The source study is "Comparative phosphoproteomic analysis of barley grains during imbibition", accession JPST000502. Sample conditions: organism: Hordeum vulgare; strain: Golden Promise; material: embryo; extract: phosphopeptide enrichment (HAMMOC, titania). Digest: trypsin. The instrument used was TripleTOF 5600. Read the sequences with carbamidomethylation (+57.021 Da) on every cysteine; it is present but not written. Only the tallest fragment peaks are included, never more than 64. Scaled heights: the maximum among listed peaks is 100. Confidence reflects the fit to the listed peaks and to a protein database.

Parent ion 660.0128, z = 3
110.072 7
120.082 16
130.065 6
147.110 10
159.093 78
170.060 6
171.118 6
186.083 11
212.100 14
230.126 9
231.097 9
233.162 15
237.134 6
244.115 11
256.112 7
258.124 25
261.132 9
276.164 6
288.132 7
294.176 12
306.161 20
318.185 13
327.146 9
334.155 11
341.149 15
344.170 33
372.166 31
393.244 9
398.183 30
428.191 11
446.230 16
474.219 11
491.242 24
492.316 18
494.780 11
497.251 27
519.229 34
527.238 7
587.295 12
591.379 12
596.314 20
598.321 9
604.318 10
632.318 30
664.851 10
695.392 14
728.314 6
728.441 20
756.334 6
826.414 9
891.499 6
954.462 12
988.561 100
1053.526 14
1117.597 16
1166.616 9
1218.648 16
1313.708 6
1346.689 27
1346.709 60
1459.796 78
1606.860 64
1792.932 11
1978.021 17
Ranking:
1. GGAWFLGATEPYHVVVFK [99%]
PTMs: none
Chemical formula: C97H136N22O23
Calculated mass: 1977.0149 Da
Precursor error: +0.9 ppm
Order taken from the database: G1-A3, G7-A8
Assignments:
* 110.072 = imm(H)
* 120.082 = imm(F)
* 147.110 = y1
* 159.093 = imm(W)
* 186.083 = b3
* 230.126 = int AW-CO
* 231.097 = int TE
* 237.134 = int HV
* 258.124 = int AW
* 294.176 = y2
* 334.155 = int WF
* 344.170 = a4
* 372.166 = b4
* 393.244 = y3
* 398.183 = int PYH
* 492.316 = y4
* 494.780 = y8^2
* 497.251 = int PYHV
* 519.229 = b5
* 591.379 = y5
* 596.314 = int PYHVV
* 604.318 = a6
* 632.318 = b6
* 664.851 = y12-H2O^2
* 728.441 = y6
* 891.499 = y7
* 988.561 = y8
* 1117.597 = y9
* 1218.648 = y10
* 1346.709 = y12
* 1459.796 = y13
* 1606.860 = y14
* 1792.932 = y15
* 1978.021 = parent